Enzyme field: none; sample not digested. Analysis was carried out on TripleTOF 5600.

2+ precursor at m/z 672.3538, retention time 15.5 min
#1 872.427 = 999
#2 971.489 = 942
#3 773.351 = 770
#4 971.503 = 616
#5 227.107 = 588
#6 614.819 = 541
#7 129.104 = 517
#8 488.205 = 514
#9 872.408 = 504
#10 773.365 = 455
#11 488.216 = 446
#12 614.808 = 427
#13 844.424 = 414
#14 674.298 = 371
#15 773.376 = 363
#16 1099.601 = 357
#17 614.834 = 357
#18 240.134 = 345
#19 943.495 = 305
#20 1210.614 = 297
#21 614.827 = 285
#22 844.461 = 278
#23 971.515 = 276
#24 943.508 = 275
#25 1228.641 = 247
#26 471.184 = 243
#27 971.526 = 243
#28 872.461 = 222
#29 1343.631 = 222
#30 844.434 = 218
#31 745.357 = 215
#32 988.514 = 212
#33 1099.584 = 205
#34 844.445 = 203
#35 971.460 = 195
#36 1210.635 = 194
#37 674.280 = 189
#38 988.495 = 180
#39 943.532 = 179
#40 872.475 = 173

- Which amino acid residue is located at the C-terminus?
  Proline, i.e. P.

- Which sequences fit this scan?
  RDTDWVVVKEP (very strong)

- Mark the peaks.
  y8 = 971.515 | b4 = 488.205 | b5 = 674.298 | b6 = 773.351 | b7 = 872.427 | b8 = 971.489 | b9 = 1099.584 | b10 = 1228.641 | b10^2 = 614.819 | y2-H2O = 227.107 | b4-NH3 = 471.184 | b10-H2O = 1210.614 | a6 = 745.357 | a7 = 844.424 | a8 = 943.495

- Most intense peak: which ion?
  The peak at m/z 872.427 comes from b7, that is, the first 7 residues (RDTDWVV), charge 1+.